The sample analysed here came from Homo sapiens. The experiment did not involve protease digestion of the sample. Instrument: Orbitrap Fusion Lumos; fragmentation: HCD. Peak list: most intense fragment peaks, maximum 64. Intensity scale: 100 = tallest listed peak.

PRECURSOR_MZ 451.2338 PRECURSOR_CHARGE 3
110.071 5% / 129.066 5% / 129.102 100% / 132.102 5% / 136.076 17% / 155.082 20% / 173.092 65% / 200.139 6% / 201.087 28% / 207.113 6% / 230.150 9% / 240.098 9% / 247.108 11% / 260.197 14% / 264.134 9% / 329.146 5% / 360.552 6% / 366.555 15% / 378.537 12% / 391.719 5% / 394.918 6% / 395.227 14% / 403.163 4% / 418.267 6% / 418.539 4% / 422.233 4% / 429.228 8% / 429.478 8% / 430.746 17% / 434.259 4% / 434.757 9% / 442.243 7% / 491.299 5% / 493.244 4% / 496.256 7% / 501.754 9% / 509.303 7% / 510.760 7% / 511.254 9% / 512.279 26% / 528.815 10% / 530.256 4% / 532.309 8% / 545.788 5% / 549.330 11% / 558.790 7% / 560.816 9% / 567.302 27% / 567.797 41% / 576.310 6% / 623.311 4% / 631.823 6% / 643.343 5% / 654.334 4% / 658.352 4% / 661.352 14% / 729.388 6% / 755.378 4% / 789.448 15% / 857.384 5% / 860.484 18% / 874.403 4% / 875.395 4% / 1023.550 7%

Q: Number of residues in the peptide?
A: Its length is 12 residues.

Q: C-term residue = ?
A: That is leucine or isoleucine (L/I).

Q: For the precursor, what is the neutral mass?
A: 1350.680 Da, which is the difference m/z − 1.00728 multiplied by 3.

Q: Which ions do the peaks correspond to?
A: 132.102 y1, 260.197 y2, 418.267 y4, 532.309 y5, 661.352 y6, 789.448 y7, 395.227 y7++, 860.484 y8, 430.746 y8++, 1023.550 y9, 512.279 y9++, 576.310 y10++, 201.087 b2, 329.146 b3, 643.343 y6-H2O, 422.233 y8-NH3++, 567.302 y10-H2O++, 567.797 y10-NH3++, 631.823 y11-H2O++, 173.092 a2, 200.139 int AK, 230.150 int TK, 136.076 immonium Y

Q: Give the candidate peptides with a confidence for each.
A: AEQYAKENGTKL
Posterior probability: 0.99